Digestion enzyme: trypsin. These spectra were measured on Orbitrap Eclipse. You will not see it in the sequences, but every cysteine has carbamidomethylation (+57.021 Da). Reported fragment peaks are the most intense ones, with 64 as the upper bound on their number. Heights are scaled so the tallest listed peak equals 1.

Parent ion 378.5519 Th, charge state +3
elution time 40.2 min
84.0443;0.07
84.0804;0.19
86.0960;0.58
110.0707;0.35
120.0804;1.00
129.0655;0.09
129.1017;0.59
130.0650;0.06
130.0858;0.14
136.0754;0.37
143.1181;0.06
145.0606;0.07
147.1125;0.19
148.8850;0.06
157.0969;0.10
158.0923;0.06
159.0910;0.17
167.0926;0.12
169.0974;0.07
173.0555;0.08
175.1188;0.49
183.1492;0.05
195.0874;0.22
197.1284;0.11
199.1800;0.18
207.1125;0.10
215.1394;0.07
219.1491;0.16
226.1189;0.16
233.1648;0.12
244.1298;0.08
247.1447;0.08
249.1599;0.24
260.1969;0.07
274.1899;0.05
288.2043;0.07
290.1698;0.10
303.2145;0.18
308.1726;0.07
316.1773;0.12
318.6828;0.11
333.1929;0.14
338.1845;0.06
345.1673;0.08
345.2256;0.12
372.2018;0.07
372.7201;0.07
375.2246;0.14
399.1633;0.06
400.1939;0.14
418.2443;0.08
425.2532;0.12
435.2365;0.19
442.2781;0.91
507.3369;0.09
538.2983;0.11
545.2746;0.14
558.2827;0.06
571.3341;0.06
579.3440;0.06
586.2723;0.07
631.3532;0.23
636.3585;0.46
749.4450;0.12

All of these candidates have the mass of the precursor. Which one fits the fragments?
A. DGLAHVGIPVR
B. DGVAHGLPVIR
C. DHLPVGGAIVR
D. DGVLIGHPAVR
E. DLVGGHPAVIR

Pick D, DGVLIGHPAVR.

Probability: 0.99
Annotated peaks: 86.0960 = Imm-L/I | 110.0707 = Imm-H | 145.0606 = a_2 | 158.0923 = y_1-NH3 | 173.0555 = b_2 | 175.1188 = y_1 | 244.1298 = a_3 | 274.1899 = y_2 | 290.1698 = y_5²⁺ | 308.1726 = internal IGH | 318.6828 = y_6²⁺ | 345.2256 = y_3 | 375.2246 = y_7²⁺ | 425.2532 = y_4-NH3 | 442.2781 = y_4 | 579.3440 = y_5 | 636.3585 = y_6 | 749.4450 = y_7